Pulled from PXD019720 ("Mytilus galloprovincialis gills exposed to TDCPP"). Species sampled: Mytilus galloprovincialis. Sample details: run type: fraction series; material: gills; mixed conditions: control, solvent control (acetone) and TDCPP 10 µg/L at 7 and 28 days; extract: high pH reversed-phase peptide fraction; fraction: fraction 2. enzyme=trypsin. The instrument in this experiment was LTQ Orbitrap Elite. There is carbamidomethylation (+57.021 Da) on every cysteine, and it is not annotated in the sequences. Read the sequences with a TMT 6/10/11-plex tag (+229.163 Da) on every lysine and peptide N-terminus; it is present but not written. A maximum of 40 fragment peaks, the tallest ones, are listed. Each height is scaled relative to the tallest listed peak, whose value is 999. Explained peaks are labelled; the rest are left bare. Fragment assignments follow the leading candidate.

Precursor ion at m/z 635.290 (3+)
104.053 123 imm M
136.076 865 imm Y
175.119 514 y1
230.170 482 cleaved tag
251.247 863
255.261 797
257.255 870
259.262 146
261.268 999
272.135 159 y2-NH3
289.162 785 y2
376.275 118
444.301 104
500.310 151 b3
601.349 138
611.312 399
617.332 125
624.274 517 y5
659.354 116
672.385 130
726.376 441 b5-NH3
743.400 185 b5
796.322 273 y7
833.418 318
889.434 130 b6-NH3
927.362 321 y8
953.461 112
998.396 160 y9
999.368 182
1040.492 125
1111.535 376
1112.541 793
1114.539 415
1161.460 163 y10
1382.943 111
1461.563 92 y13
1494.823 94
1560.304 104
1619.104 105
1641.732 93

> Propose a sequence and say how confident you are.
1) GRGQDYAMGN(+0.98)GYDNR (0.98)